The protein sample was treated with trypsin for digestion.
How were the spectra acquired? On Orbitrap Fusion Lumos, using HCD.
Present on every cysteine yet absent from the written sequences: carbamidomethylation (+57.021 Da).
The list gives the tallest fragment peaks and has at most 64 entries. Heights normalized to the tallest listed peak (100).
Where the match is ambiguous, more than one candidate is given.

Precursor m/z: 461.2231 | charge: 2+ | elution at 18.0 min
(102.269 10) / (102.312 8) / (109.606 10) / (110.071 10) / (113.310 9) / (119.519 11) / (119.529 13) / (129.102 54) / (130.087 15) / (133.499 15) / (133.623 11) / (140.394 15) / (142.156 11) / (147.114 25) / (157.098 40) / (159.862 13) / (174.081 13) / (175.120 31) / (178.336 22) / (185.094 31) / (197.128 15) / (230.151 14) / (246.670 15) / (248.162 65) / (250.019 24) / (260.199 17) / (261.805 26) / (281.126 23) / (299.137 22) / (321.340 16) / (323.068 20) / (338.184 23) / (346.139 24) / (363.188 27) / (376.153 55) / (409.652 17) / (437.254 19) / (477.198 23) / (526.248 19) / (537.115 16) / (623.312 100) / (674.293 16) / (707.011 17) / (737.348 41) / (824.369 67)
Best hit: PSNPYDTK
Match confidence: almost certain
Mass error: +8.3 ppm
Backbone bonds with an ion: 7 of 7
Precursor neutral mass: 920.432 Da
Specificity: one end was not made by the enzyme
Order taken from the database: none
Fragment ions:
(102.269 10) ? / (102.312 8) ? / (109.606 10) ? / (110.071 10) ? / (113.310 9) ? / (119.519 11) ? / (119.529 13) ? / (129.102 54) y1-H2O+ / (130.087 15) y1-NH3+ / (133.499 15) ? / (133.623 11) ? / (140.394 15) ? / (142.156 11) ? / (147.114 25) y1+ / (157.098 40) a2+ / (159.862 13) ? / (174.081 13) ? / (175.120 31) ? / (178.336 22) ? / (185.094 31) b2+ / (197.128 15) ? / (230.151 14) y2-H2O+ / (246.670 15) ? / (248.162 65) y2+ / (250.019 24) ? / (260.199 17) ? / (261.805 26) ? / (281.126 23) b3-H2O+ / (299.137 22) b3+ / (321.340 16) ? / (323.068 20) ? / (338.184 23) ? / (346.139 24) ? / (363.188 27) y3+ / (376.153 55) int. PYD / (409.652 17) ? / (437.254 19) ? / (477.198 23) int. PYDT / (526.248 19) y4+ / (537.115 16) ? / (623.312 100) y5+ / (674.293 16) b6+ / (707.011 17) ? / (737.348 41) y6+ / (824.369 67) y7+